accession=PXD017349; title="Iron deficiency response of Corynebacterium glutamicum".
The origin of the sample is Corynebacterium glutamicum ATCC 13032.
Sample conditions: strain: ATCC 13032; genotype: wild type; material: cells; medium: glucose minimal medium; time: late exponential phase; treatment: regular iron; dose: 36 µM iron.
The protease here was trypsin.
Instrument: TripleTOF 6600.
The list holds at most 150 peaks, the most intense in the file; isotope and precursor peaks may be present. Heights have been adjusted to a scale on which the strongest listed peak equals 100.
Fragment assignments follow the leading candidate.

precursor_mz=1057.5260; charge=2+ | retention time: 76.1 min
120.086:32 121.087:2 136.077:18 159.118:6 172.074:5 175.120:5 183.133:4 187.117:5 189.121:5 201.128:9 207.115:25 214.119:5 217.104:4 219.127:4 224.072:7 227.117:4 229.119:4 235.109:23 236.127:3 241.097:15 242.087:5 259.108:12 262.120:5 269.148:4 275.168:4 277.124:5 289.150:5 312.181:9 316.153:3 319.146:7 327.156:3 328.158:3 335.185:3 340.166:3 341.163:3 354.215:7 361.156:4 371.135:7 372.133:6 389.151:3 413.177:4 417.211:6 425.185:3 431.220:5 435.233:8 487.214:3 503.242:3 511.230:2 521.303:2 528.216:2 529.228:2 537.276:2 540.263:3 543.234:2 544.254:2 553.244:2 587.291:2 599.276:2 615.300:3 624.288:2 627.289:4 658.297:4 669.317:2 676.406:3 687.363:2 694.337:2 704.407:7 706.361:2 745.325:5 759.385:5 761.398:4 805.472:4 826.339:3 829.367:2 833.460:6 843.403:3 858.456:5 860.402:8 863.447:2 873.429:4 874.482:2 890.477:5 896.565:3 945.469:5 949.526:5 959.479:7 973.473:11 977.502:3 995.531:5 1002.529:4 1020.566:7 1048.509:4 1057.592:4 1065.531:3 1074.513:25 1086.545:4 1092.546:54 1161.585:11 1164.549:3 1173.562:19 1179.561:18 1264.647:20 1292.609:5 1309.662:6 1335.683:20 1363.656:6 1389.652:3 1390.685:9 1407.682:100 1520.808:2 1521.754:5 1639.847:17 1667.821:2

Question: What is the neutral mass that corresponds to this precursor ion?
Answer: Neutral mass = 2 × (m/z − 1.00728) = 2113.037 Da.

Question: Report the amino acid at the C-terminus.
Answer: A (alanine).

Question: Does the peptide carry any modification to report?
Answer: None to report.

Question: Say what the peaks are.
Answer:
136.08	imm Y
172.07	int. NG
189.12	y(2)
207.12	a(2)
229.12	int. ID
235.11	b(2)
262.12	int. FN
316.15	int. DSI
417.21	b(4)-H2O
435.23	b(4)
704.41	b(6)
833.46	b(7)
890.48	b(8)
959.48	b(9)-H2O
977.50	b(9)
1048.51	parent-H2O^2
1074.51	b(10)-H2O
1092.55	b(10)
1179.56	b(11)
1389.65	b(13)-H2O
1407.68	b(13)
1639.85	a(15)
1667.82	b(15)

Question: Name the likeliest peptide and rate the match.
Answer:
1. AYVTLREGSDSIDIFNGSVA (confidence 99%)

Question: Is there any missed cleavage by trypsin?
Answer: The peptide has 1, after R6.

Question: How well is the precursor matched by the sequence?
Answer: m/z calculated: 1057.5237. Resulting error: +2.2 ppm.

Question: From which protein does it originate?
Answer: Large ribosomal subunit protein uL23 (rplW, Q8NT06), residues 82 to 101.